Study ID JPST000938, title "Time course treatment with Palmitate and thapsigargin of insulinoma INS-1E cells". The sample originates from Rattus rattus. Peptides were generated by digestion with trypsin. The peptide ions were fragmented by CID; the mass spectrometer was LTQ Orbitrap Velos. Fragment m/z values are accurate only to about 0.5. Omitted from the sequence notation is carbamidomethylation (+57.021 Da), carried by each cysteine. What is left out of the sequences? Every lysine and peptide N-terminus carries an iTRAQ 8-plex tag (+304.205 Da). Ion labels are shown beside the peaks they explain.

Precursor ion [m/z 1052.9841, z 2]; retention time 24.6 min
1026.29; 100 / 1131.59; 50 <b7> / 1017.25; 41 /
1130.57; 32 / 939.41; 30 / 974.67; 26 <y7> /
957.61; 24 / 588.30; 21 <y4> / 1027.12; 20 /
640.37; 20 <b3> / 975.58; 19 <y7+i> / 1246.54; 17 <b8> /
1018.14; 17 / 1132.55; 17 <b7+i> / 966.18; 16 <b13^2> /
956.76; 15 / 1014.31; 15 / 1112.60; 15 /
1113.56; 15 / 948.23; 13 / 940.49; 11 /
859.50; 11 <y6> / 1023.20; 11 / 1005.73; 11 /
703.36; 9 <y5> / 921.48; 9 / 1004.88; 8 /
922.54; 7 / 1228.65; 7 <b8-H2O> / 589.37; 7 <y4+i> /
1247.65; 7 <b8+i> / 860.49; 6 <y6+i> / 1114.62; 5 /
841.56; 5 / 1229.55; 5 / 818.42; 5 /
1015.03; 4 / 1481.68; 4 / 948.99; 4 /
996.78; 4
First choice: GYDRGYDDRDYYSR
Match confidence: confident, 99%
Molecular formula: C84[13C]7H129N26[15N]O31 | Monoisotopic mass: 2103.9553 Da | Precursor mass error: -0.8 ppm | Bond coverage: 6 of 13 | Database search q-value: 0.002 | Source protein: Transformer-2 protein homolog beta (Tra2b, P62997) | Precursor neutral mass: 2103.954 Da | Residues the ladder does not order: G1-D3, R4-D7, Y11-S13